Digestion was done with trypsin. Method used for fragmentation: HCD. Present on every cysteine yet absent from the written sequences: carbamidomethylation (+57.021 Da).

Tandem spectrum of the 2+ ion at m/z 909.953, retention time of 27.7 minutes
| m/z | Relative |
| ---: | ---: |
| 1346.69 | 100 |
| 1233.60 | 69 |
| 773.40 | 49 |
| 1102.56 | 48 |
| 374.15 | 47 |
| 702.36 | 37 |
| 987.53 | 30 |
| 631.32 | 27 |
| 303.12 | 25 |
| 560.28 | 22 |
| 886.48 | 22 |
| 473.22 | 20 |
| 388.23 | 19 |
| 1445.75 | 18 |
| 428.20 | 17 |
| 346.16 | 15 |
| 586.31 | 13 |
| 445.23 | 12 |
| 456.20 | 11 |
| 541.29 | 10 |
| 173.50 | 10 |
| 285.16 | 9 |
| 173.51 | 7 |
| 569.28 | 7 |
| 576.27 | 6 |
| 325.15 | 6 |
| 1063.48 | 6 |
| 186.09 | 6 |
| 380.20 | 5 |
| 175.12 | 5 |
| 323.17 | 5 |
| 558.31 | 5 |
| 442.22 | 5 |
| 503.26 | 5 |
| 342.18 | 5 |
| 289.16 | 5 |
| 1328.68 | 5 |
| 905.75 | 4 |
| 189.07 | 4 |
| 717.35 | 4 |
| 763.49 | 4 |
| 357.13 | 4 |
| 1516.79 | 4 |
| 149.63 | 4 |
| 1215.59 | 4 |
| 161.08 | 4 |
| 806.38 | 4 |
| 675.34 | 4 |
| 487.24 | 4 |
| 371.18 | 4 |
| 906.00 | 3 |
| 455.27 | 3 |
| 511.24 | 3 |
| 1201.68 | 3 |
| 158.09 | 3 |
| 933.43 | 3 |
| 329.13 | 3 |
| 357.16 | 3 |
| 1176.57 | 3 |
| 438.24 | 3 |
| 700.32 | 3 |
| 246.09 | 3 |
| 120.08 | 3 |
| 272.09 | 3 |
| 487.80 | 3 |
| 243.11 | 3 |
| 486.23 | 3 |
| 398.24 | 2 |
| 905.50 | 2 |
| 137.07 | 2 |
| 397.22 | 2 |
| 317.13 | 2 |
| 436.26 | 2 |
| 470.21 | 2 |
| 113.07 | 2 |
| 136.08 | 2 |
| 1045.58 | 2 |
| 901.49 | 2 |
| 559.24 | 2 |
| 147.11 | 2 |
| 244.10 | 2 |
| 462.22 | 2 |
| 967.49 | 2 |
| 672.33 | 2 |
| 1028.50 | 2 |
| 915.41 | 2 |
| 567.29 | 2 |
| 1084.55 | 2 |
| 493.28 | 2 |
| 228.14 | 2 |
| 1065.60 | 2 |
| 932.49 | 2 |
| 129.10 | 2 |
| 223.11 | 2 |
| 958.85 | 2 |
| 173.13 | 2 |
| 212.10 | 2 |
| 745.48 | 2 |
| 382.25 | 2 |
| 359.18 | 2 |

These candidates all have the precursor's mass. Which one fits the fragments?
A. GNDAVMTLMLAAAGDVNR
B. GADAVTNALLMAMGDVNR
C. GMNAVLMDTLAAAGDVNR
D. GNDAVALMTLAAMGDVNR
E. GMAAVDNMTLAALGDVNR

Answer: C
The b and y ion matches total 10 for A, 7 for B, 22 for C, 5 for D and 6 for E.

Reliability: near certain, 99%
Ion assignments:
y(1)-NH3 158.09
a(2) 161.08
y(1) 175.12
int NA 186.09
b(2) 189.07
int AGD 244.10
int MN 246.09
int NAV 285.16
y(2) 289.16
b(3) 303.12
int MNA 317.13
a(4) 346.16
b(4)-NH3 357.13
b(4) 374.15
y(3) 388.23
int NAVL 398.24
a(5) 445.23
b(5)-NH3 456.20
b(5) 473.22
y(4) 503.26
a(6) 558.31
y(5) 560.28
b(6)-NH3 569.28
b(6) 586.31
y(6) 631.32
b(7)-NH3 700.32
y(7) 702.36
b(7) 717.35
y(8) 773.40
y(9) 886.48
b(9)-H2O 915.41
b(9) 933.43
y(10) 987.53
b(10)-H2O 1028.50
y(11)-H2O 1084.55
y(11) 1102.56
y(12)-H2O 1215.59
y(12) 1233.60
y(13)-H2O 1328.68
y(13) 1346.69
y(14) 1445.75
y(15) 1516.79